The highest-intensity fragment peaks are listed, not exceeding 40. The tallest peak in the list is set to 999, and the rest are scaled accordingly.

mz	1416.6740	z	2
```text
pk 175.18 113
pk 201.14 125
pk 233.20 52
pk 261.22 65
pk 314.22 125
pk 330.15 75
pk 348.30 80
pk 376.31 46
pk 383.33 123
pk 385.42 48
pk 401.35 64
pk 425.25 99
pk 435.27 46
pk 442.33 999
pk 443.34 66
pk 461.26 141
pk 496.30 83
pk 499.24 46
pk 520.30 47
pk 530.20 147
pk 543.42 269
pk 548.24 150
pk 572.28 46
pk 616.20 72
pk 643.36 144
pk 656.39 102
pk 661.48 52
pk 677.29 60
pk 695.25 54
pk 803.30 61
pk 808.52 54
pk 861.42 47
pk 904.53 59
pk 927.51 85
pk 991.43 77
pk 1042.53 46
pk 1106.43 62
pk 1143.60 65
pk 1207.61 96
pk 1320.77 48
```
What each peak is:
175.18	y(1)+
442.33	y(4)+
543.42	y(5)+
656.39	y(6)+
904.53	y(8)+
1106.43	y(10)+
1207.61	y(11)+
1320.77	y(12)+
201.14	b(2)+
314.22	b(3)+
461.26	b(4)+
548.24	b(5)+
661.48	b(6)+
808.52	b(7)+
425.25	y(4)-NH3+
530.20	b(5)-H2O+
643.36	b(6)-H2O+
861.42	b(8)-H2O+
520.30	a(5)+
Rank 1: AEIFSLFAENNM[Oxidation]ELTDSTM[Oxidation]LTPGLR
Confidence: 0.50
Other contenders: AEIFSLFAENNM[Oxidation]ELTDSTM[Oxidation]LTPGIR [0.50]

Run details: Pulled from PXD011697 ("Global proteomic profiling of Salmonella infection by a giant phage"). Sample conditions: organism: Salmonella enterica serovar Typhimurium; material: cells; medium: M9CA medium with glucose. Protease used: trypsin. The instrument used was Orbitrap Fusion Lumos. Fragment tolerance: 0.5 m/z.